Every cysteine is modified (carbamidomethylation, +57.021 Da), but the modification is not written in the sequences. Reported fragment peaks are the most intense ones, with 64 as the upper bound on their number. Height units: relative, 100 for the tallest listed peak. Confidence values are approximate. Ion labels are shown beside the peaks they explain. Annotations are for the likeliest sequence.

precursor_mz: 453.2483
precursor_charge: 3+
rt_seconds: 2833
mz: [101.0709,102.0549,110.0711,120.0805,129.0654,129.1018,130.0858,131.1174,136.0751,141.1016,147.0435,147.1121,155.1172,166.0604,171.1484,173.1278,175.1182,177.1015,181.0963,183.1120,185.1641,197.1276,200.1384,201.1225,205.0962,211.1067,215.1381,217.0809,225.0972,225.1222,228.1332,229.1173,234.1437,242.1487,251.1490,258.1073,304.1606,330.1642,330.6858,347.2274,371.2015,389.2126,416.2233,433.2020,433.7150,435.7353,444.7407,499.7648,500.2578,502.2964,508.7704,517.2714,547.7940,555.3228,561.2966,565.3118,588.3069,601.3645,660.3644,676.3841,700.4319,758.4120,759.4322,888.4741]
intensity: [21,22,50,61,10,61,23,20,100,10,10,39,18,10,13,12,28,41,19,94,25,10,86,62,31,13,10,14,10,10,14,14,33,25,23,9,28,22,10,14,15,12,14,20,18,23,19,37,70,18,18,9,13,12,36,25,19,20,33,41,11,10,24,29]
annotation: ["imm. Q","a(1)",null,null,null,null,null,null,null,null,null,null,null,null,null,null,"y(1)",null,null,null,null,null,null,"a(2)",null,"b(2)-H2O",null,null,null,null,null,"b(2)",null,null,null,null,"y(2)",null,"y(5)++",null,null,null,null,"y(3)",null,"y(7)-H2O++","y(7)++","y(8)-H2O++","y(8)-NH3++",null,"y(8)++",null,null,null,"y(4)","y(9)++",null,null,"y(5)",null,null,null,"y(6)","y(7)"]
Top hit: EVLQEVVKEER (very strong)
Calculated monoisotopic mass: 1356.7249 Da
Mass error: -1.3 ppm
Explained intensity: 32%
Cleavages seen: 9 of 10
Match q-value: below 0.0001
From protein: Envoplakin a (evpla, A0A671YGU6)
Neutral mass: 1356.723 Da
Residues the ladder does not order: E1-V2

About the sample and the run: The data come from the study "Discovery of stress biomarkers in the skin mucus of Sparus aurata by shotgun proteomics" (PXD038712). Derived from Sparus aurata. Sample conditions: material: skin mucus; treatment: hypoxia. Proteolytic enzyme: trypsin. The spectra were recorded on Q Exactive.